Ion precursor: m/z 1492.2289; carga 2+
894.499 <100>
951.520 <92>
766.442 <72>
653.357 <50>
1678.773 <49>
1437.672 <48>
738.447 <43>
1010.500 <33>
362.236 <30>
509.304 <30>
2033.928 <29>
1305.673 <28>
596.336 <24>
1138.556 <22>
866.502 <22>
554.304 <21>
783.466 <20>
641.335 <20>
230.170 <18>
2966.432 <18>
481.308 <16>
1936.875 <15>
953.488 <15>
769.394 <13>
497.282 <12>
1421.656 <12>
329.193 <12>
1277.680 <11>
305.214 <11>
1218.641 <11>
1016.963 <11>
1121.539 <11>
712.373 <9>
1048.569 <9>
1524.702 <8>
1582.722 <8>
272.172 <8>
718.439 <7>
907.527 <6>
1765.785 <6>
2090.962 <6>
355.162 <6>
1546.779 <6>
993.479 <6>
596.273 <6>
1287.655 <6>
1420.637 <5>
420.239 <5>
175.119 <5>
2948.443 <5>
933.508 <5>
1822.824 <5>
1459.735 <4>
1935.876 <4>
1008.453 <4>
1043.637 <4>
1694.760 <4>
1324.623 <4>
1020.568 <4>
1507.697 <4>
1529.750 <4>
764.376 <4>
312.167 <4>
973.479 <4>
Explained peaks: y1+ = 175.119; y2+ = 272.172; y3+ = 329.193; y5+ = 497.282; y6+ = 554.304; y7+ = 641.335; y8+ = 712.373; y9+ = 769.394; y12+ = 1010.500; y13+ = 1138.556; y15+ = 1324.623; y16+ = 1437.672; y17+ = 1524.702; y19+ = 1678.773; y21+ = 1822.824; y22+ = 1935.876; y23++ = 1016.963; b1+ = 362.236; b2+ = 509.304; b3+ = 596.336; b4+ = 653.357; b5+ = 766.442; b6+ = 894.499; b7+ = 951.520; b8+ = 1048.569; b10+ = 1218.641; b11+ = 1305.673; b13+ = 1459.735; b14+ = 1546.779; y3-NH3+ = 312.167; y12-NH3+ = 993.479; y13-NH3+ = 1121.539; y16-NH3+ = 1420.637; y23-NH3++ = 1008.453; b7-H2O+ = 933.508; b11-H2O+ = 1287.655; b14-NH3+ = 1529.750; a2+ = 481.308; a5+ = 738.447; a6+ = 866.502; a11+ = 1277.680; int(PP[+15.9949]GS) = 355.162; tag ion = 305.214
Interpretation: [+304.2071]-GFSGLQGPP[+15.9949]GSPGSP[+15.9949]GEQGPSGASGPAGPR
ID confidence: fairly confident, 90%
Modifications: a TMTpro tag on the N-terminus, oxidation on P9 and oxidation on P15; Elemental formula: C120[13C]7H196N36[15N]2O45; Intensity explained: 82%; Backbone bonds with an ion: 24 of 29; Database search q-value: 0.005; Protein: Collagen alpha-1(I) chain (Col1a1, P11087); Species: Mus musculus; Stretches of unproven order: P12-G13, G16-E17, G19-S21, P26-A27

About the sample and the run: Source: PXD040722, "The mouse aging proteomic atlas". The sample derives from Mus musculus. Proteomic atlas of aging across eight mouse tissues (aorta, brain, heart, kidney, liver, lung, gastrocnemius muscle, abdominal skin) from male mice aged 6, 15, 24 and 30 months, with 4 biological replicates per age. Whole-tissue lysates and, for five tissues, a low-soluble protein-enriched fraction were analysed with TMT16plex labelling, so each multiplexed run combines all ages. Sample conditions: strain: C57BL/6J; genotype: wild type; mixed in run: ages 6, 15, 24 and 30 months. Digestion protease: trypsin. Measured on Orbitrap Fusion Lumos.